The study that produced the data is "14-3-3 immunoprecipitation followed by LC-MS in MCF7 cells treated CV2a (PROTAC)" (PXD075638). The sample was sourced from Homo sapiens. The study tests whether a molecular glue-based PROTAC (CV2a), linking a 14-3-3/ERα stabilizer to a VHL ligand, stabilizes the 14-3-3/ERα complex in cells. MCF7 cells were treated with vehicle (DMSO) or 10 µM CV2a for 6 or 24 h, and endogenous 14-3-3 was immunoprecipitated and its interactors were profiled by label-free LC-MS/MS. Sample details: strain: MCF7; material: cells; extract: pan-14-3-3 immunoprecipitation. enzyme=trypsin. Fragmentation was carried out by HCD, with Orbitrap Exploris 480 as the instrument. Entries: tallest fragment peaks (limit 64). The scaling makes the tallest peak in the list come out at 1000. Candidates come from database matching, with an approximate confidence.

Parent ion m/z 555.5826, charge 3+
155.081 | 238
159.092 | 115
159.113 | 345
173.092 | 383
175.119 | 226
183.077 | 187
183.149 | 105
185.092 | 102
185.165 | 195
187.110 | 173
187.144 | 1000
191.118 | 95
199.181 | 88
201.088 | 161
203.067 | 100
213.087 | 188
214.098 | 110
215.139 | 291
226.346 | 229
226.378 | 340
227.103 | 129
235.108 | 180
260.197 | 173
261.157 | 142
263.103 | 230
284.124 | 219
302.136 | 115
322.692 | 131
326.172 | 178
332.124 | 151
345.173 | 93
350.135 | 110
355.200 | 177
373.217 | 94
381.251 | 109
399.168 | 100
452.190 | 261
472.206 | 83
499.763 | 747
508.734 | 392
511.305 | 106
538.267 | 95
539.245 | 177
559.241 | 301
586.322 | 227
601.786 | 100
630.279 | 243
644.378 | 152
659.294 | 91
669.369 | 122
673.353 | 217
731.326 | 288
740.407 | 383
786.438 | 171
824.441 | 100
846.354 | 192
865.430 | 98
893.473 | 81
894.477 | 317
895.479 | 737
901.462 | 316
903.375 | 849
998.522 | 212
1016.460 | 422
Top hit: EAFDSVLGDTASC(cam)HR
Confidence: almost certain
Not ruled out: none in contention
Chemical formula: C68H105N21O26S
Precursor mass error: -0.0 ppm
Bond coverage: 11 of 14
Protein match: Transmembrane protein 59 (TMEM59, Q9BXS4)
Taxon: Homo sapiens
Measured neutral mass: 1663.726 Da
Labelled peaks:
173.092 a2
175.119 y1
183.077 b2-H2O
201.088 b2
284.124 internal DSV-H2O
302.136 internal DSV
332.124 internal FDS-H2O
350.135 internal FDS
452.190 y8++
472.206 y3
508.734 y9++
559.241 y4
601.786 y11++
630.279 y5
659.294 y12++
731.326 y6
846.354 y7
903.375 y8
1016.460 y9